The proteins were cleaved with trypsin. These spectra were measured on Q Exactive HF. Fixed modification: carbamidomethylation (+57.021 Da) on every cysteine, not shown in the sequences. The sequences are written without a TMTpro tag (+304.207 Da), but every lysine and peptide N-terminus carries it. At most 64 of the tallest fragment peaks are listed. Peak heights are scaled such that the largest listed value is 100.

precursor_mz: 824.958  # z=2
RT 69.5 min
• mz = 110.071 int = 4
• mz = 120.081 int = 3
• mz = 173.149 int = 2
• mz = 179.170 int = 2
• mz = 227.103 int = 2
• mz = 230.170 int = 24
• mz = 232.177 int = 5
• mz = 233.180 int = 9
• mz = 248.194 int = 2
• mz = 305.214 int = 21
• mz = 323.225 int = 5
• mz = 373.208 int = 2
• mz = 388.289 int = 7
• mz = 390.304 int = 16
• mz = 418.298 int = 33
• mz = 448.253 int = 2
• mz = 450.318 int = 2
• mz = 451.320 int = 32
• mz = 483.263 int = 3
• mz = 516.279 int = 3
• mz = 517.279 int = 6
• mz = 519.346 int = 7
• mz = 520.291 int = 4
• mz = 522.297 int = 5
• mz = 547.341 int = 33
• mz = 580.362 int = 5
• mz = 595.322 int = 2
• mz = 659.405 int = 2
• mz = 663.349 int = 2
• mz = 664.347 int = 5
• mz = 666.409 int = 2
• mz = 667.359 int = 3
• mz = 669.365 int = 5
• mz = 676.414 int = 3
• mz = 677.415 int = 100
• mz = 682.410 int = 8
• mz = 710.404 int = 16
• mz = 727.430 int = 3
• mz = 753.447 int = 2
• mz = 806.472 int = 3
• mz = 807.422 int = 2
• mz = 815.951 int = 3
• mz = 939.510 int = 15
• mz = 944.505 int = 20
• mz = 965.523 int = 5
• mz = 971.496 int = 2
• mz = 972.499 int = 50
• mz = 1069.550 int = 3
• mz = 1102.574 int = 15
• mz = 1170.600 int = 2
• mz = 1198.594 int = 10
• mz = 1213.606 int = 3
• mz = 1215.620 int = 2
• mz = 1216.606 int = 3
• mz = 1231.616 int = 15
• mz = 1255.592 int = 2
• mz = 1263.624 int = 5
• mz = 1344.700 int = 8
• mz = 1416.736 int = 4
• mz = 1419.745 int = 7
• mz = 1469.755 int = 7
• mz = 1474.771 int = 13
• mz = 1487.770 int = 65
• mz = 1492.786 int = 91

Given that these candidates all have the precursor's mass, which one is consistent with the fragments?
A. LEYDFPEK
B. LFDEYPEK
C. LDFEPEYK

Choice A (LEYDFPEK). Ion types: b and y; matched: 12 for A, 8 for B and 4 for C.

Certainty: high
Annotation:
* 120.081 = immonium F
* 227.103 = PE internal
* 305.214 = cleaved tag
* 390.304 = a1
* 418.298 = b1
* 451.320 = y1
* 519.346 = a2
* 547.341 = b2
* 580.362 = y2
* 659.405 = y3-H2O
* 677.415 = y3
* 682.410 = a3
* 710.404 = b3
* 806.472 = y4-H2O
* 807.422 = b4-H2O
* 815.951 = precursor-H2O++
* 939.510 = y5
* 944.505 = a5
* 972.499 = b5
* 1069.550 = b6
* 1102.574 = y6
* 1170.600 = a7
* 1198.594 = b7
* 1213.606 = y7-H2O
* 1231.616 = y7